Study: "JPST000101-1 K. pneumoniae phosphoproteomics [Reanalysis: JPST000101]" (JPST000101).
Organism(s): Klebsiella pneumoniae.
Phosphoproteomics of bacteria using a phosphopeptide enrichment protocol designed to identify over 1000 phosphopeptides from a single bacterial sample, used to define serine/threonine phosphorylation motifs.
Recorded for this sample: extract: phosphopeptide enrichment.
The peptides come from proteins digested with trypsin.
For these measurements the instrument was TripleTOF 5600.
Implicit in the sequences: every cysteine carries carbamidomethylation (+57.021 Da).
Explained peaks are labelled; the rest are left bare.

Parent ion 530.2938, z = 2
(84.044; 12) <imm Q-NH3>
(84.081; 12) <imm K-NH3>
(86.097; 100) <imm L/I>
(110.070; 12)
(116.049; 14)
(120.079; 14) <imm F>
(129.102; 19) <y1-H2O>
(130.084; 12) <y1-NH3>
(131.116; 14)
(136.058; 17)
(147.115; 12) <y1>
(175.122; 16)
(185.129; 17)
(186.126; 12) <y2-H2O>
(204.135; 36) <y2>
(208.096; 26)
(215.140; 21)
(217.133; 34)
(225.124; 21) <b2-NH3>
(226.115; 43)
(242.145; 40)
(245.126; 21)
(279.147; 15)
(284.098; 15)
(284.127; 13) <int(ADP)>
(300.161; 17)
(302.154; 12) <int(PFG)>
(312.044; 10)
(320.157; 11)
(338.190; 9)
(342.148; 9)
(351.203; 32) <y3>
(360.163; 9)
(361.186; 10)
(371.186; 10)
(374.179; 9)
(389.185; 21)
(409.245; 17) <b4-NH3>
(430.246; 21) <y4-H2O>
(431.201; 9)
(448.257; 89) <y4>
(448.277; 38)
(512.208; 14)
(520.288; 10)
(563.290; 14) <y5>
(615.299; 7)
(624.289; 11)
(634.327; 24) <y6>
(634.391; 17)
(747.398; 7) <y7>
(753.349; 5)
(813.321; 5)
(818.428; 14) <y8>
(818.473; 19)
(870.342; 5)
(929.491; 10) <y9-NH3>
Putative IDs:
#1 LQALADPFGK (confidence 99%)
Modifications: none; Elemental formula: C49H78N12O14; Monoisotopic mass: 1058.5760 Da; Precursor mass error: -2.8 ppm; Share of listed intensity explained: 47%; Backbone bonds with an ion: 8 of 9; Precursor neutral mass: 1058.573 Da